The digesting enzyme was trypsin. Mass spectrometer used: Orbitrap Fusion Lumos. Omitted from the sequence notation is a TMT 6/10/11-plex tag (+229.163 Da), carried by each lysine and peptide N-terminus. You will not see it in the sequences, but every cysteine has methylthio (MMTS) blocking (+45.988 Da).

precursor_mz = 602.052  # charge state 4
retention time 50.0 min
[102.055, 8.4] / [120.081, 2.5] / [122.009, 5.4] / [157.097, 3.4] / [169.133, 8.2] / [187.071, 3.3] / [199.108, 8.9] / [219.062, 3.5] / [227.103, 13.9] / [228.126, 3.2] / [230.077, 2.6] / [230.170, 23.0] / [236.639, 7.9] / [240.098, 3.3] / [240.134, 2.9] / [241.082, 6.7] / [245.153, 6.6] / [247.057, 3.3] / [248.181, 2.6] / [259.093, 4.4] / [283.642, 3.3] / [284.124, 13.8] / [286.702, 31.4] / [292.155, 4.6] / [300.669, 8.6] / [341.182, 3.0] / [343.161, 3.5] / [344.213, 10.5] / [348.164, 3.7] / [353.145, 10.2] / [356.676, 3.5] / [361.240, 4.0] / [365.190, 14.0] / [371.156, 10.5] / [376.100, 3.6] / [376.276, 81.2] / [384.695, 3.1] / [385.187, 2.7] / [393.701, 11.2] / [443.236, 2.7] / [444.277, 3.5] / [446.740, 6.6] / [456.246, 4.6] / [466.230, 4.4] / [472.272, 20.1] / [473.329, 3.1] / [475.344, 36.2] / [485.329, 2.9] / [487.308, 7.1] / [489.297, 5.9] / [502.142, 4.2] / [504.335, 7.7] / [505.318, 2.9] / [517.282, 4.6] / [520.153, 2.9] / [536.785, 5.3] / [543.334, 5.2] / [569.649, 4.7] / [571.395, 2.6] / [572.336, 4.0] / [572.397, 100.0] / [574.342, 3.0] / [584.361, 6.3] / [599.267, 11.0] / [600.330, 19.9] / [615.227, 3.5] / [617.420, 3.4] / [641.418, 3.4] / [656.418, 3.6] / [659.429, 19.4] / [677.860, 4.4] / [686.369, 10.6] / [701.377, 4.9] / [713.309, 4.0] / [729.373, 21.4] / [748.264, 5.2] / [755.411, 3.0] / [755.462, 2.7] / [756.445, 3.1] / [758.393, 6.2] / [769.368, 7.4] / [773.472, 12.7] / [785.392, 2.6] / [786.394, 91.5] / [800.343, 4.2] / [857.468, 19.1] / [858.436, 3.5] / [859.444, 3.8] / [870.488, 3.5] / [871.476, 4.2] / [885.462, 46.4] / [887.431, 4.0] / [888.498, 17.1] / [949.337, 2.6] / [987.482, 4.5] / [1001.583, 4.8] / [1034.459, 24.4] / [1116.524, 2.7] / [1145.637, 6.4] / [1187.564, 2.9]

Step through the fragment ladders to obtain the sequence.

Neutral precursor mass: 2404.179 Da, from m/z 602.052 at charge 4+.

Here is the y series, read from the C-terminus and starting from water plus a proton (19.018):
y1 376.276: +357.258 = K(+229.16)
y2 475.344: +99.068 = V
y3 572.397: +97.053 = P
y4 659.429: +87.032 = S
y5 773.472: +114.043 = N
y6 888.498: +115.026 = D
y7 1001.583: +113.085 = L/I
y9 1145.637: +144.054 = a gap (could be G + S, in either order)
Step from the last y ion to MH+: 1259.55 = an unresolved gap

b series, read from the N-terminus, beginning at a proton (1.007):
b1 344.213: +343.206 = N with the terminal +229.16
b2 472.272: +128.059 = Q
b3 600.330: +128.058 = Q
b4 729.373: +129.043 = E
b5 786.394: +57.021 = G
b6 885.462: +99.068 = V
b7 1034.459: +148.997 = C(+45.99)

b 1034.459 plus y 1145.637 differs from the neutral mass plus two protons by 226.10 = a gap (could be E + P, in either order)

That gives NQQEGVC[226.10 Da][144.054 Da]LDNSPVK; these steps do not settle the rest. L = Leu or Ile.

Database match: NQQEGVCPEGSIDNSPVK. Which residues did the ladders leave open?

226.10: PE, 226.095 by calculation
144.054: GS, 144.053 by calculation
Calculated mass 2404.177 Da; observed 2404.179 Da.

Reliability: confident, 99%
Peak assignments: 102.055 is imm(E), 157.097 is int(GV), 187.071 is int(EG), 199.108 is int(PE-CO), 219.062 is int(CP-CO), 227.103 is int(PE), 230.077 is int(DN), 230.170 is tag ion, 247.057 is int(CP), 284.124 is int(PEG), 286.702 is y(3)++, 343.161 is int(IDN), 344.213 is b(1), 371.156 is int(PEGS), 376.100 is int(CPE), 376.276 is y(1), 444.277 is a(2), 472.272 is b(2), 475.344 is y(2), 572.336 is a(3), 572.397 is y(3), 599.267 is int(PEGSID), 600.330 is b(3), 641.418 is y(4)-H2O, 659.429 is y(4), 677.860 is y(11)-NH3++, 686.369 is y(11)++, 701.377 is a(4), 729.373 is b(4), 755.462 is y(5)-H2O, 756.445 is y(5)-NH3, 769.368 is b(5)-NH3, 773.472 is y(5), 786.394 is b(5), 857.468 is a(6), 870.488 is y(6)-H2O, 871.476 is y(6)-NH3, 885.462 is b(6), 888.498 is y(6), 1001.583 is y(7), 1034.459 is b(7), 1145.637 is y(9)